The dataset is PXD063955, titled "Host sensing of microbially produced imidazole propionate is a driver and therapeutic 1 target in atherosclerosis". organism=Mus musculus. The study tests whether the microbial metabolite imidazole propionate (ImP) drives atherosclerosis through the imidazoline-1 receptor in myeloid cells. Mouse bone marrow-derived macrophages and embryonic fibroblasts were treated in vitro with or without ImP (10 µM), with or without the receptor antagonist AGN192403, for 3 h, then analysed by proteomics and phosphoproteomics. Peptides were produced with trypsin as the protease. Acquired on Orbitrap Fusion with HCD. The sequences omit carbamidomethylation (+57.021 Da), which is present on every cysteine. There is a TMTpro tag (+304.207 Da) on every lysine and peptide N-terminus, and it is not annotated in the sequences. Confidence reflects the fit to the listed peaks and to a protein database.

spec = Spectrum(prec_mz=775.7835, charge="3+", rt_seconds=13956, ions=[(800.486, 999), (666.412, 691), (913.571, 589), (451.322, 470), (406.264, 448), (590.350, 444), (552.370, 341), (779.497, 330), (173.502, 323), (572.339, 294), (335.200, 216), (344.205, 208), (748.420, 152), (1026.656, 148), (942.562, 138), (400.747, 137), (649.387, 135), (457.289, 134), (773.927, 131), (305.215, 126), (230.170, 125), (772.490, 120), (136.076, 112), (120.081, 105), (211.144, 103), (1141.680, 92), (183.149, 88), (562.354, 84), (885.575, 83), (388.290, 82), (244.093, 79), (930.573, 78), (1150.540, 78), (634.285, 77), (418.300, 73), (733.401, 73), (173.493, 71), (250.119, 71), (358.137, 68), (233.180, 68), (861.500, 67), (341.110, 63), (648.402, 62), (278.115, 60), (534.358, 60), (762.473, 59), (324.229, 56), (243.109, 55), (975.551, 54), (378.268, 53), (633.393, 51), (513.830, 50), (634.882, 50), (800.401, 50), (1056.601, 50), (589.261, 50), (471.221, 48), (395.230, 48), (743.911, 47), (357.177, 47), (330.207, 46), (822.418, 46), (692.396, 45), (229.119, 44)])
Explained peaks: 451.322 y1+ +K; 552.370 y2+ +T; 666.412 y3+ +N; 779.497 y4+ +I; 942.562 y5+ +Y; 1056.601 y6+ +N; 406.264 b1+ +T; 590.350 b3+ +PS; 800.486 b5+ +PL; 913.571 b6+ +I; 1026.656 b7+ +L; 1141.680 b8+ +D; 534.358 y2-H2O+; 648.402 y3-H2O+; 649.387 y3-NH3+; 762.473 y4-NH3+; 572.339 b3-H2O+; 378.268 a1+; 562.354 a3+; 772.490 a5+; 885.575 a6+; 183.149 internal-PL-CO; 211.144 internal-PL; 229.119 internal-LD; 243.109 internal-QN; 244.093 internal-DQ; 250.119 internal-NY-CO; 278.115 internal-NY; 324.229 internal-PLI; 357.177 internal-LDQ; 358.137 internal-DQN; 395.230 internal-PSPL; 471.221 internal-LDQN; 136.076 immonium Y; 305.215 tag ion
Assignment: TPSPLILDQNYINTK
Estimated confidence: 99%
Calculated mass: 2324.3237 Da; Mass error: +2.1 ppm; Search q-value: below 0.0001; Taxon: Mus musculus